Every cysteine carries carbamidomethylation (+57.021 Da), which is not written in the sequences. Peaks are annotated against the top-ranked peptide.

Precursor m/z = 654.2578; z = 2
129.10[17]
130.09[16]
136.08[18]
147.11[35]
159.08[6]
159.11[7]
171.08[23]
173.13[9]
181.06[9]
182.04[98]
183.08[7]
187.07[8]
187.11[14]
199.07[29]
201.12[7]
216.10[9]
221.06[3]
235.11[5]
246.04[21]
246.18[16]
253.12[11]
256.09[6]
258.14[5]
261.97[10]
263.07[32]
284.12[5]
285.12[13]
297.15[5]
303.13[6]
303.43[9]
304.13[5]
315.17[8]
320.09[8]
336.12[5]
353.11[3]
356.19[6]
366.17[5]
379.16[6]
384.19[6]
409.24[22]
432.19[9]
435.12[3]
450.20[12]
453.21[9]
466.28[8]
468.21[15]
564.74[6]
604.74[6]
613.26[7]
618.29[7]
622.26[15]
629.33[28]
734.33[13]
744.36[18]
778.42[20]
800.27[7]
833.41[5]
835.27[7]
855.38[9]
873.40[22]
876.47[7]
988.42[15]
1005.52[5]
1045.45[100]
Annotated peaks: 1045.45 (y(9)); 147.11 (y(1)); 263.07 (b(2)); 199.07 (b(2)-CH4SO); 629.33 (y(5)); 409.24 (y(3)); 873.40 (y(7)); 744.36 (y(6)); 136.08 (immonium Y); 129.10 (y(1)-H2O); 246.18 (y(2)); 130.09 (y(1)-NH3); 988.42 (y(8)); 622.26 (precursor-CH4SO++); 855.38 (y(7)-H2O); 315.17 (y(5)++); 320.09 (b(3)); 835.27 (b(8)-CH4SO); 256.09 (b(3)-CH4SO); 336.12 (internal DGY); 435.12 (b(4))
Ranking:
  DM(ox)GDEDGYYVK (99%)
Formula: C55H78N12O23S; Explained intensity: 48%; Measured neutral mass: 1306.501 Da; Specificity: one end was not made by the enzyme; Residues whose order the peaks leave open: D1-M2, G7-Y8

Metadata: Digestion: trypsin. Peptides were fragmented with HCD.